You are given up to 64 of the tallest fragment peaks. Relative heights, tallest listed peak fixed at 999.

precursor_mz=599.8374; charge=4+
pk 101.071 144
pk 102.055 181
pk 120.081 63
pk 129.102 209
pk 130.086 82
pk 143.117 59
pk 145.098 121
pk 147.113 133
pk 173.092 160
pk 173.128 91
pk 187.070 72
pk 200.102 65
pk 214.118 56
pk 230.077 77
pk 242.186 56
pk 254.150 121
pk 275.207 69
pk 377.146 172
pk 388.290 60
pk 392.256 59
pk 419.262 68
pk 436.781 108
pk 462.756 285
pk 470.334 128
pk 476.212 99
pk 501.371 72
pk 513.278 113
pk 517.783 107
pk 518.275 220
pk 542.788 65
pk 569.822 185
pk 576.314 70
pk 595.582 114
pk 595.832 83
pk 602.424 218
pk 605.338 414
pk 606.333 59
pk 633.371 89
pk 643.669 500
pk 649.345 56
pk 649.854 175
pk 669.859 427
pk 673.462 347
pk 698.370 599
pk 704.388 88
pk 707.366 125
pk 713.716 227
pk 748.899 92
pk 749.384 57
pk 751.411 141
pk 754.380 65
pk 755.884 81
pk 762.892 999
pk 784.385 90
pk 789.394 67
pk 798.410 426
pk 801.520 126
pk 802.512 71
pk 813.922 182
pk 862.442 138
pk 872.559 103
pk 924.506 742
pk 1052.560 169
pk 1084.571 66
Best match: RAEAEAIRQLAEGEAQATLLKK [almost certain, 99%]
Mods: none
Elemental formula: C102H178N32O34
Share of listed intensity explained: 57%
Cleavages seen: 13 of 21
Organism: Akkermansia muciniphila
Observed mass: 2395.320 Da
Order taken from the database: R1-Q9
Peak identities: 101.071 = Imm-Q; 102.055 = Imm-E; 129.102 = y1-H2O; 130.086 = y1-NH3; 145.098 = AT-CO internal; 147.113 = y1; 173.092 = AT internal; 187.070 = EG internal; 200.102 = AQ internal; 242.186 = LK internal; 275.207 = y2; 388.290 = y3; 392.256 = y7-H2O^2; 436.781 = y8^2; 501.371 = y4; 513.278 = b9^2; 569.822 = b10^2; 595.582 = prec-NH3^4; 595.832 = prec-NH3^4 iso1; 602.424 = y5; 605.338 = b11^2; 669.859 = b12^2; 673.462 = y6; 698.370 = b13^2; 754.380 = b14-NH3^2; 762.892 = b14^2; 798.410 = b15^2; 801.520 = y7; 862.442 = b16^2; 872.559 = y8; 1052.560 = b20-H2O^2

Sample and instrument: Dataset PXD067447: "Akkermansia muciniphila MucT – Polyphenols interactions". Species: Akkermansia muciniphila ATCC BAA-835. Conditions of this sample: strain: MucT (ATCC BAA-835); material: cells; medium: basal medium; treatment: vehicle control; time: 12 h. The digest was prepared with trypsin. MS2 spectra: HCD, acquired on Orbitrap Exploris 480.